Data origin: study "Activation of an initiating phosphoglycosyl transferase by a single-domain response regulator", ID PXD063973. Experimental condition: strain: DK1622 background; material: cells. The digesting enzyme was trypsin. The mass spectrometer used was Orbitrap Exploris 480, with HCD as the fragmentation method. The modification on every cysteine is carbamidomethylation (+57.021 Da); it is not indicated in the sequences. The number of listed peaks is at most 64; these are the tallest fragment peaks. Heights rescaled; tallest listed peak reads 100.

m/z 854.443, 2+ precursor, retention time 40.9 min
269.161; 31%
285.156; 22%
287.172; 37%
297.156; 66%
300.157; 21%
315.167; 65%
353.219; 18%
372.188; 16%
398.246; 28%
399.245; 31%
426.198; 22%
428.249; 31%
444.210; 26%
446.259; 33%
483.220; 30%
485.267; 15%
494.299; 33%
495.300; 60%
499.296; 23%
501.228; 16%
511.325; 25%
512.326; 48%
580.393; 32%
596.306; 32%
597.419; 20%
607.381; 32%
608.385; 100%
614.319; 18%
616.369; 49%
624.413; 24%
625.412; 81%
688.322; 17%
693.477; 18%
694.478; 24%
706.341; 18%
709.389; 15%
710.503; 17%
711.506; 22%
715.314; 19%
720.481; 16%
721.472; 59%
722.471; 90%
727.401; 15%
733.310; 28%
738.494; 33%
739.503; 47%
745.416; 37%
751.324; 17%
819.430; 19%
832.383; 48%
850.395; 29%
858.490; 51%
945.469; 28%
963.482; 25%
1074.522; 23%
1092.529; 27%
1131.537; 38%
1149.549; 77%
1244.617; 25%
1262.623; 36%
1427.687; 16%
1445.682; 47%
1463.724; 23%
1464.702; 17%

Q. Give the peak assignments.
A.
446.259 y(5)
616.369 y(7) +GI
745.416 y(8) +E
858.490 y(9) +L
315.167 b(4)
444.210 b(5) +E
501.228 b(6) +G
751.324 b(8) +SY
850.395 b(9) +V
963.482 b(10) +L
1092.529 b(11) +E
1149.549 b(12) +G
1262.623 b(13) +I
1463.724 b(16) +GGS
428.249 y(5)-H2O
727.401 y(8)-H2O
297.156 b(4)-H2O
426.198 b(5)-H2O
483.220 b(6)-H2O
733.310 b(8)-H2O
832.383 b(9)-H2O
945.469 b(10)-H2O
1074.522 b(11)-H2O
1131.537 b(12)-H2O
1244.617 b(13)-H2O
1445.682 b(16)-H2O
287.172 a(4)
285.156 internal GIGG
300.157 internal LGE

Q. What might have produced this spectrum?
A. GSLGEGSYVLEGIGGSLL
How sure: 0.99
Competing matches: none